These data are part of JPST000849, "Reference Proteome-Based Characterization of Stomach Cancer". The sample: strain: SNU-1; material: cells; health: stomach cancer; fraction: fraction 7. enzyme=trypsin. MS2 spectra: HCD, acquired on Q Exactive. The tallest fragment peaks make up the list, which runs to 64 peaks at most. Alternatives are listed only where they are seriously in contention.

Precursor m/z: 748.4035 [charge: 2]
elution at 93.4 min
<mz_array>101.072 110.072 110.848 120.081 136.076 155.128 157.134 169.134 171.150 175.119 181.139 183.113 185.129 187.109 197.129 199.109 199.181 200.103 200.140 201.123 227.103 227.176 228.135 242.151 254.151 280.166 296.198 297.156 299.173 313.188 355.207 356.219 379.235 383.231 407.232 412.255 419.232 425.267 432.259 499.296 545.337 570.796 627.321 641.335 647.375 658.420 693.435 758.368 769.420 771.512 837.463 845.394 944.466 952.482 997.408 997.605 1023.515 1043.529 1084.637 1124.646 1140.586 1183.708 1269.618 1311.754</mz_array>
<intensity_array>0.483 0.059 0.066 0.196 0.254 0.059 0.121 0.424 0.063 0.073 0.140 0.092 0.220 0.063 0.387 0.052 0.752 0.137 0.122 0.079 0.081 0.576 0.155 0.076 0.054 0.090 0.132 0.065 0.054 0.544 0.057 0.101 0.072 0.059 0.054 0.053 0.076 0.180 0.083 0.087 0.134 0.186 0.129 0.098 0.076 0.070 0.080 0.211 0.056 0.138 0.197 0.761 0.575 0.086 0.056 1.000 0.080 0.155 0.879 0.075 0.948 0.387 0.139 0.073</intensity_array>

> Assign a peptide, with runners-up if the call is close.
1. LLEPVVSMSDMLR(+6.02) (prob. 99%)

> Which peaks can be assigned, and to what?
1140.586 → y10
845.394 → y7
199.181 → a2
227.176 → b2
944.466 → y8
758.368 → y6
570.796 → y10^2+
425.267 → y3
1043.529 → y9
181.139 → y1
1269.618 → y11
296.198 → internal PVV
627.321 → y5
356.219 → b3
383.231 → internal PVVS

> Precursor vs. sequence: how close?
The calculated m/z equals 748.4014; accordingly, the error equals +2.9 ppm.

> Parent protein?
Vacuolar protein sorting-associated protein 4B (VPS4B, O75351), residues 404 to 416.

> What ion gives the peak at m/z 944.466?
The ion y8 gives the peak at m/z 944.466; it corresponds to the last 8 residues (VSMSDMLR), charge 1+.

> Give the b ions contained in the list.
b2 and b3.